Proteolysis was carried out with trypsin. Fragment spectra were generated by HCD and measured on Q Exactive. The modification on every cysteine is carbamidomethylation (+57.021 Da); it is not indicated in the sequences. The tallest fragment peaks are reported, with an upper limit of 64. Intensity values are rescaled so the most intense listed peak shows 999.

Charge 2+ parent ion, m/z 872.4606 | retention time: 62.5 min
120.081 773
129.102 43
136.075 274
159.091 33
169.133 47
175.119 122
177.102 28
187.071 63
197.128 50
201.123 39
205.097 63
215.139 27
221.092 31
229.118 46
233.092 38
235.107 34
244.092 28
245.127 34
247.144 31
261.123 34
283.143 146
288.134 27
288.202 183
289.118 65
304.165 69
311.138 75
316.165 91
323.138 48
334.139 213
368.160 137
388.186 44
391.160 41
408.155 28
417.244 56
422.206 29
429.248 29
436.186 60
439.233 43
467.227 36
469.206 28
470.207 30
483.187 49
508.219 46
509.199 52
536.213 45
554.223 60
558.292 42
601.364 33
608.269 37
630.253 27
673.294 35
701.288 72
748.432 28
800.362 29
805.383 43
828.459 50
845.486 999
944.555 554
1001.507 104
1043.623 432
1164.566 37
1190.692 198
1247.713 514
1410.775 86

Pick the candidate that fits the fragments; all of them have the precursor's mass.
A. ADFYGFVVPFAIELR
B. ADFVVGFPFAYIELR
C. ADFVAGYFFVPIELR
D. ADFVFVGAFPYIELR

ADFYGFVVPFAIELR, candidate A. b and y ions that find a matching peak: 16 for A, 6 for B, 6 for C and 6 for D.

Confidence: 0.99
Fragment annotation:
  120.081 imm(F)
  136.075 imm(Y)
  169.133 internal VP-CO
  175.119 y1
  177.102 internal GF-CO
  187.071 b2
  197.128 internal VP
  205.097 internal GF
  221.092 internal YG
  245.127 internal PF
  247.144 internal FV
  283.143 internal FY-CO
  288.202 y2
  304.165 internal GFV
  311.138 internal FY
  316.165 internal PFA
  334.139 b3
  368.160 internal FYG
  417.244 y3
  429.248 internal PFAI
  467.227 internal YGFV
  483.187 internal DFYG
  536.213 b5-H2O
  554.223 b5
  558.292 internal PFAIE
  601.364 y5
  673.294 a6
  701.288 b6
  748.432 y6
  800.362 b7
  828.459 y7-NH3
  845.486 y7
  944.555 y8
  1043.623 y9
  1190.692 y10
  1247.713 y11
  1410.775 y12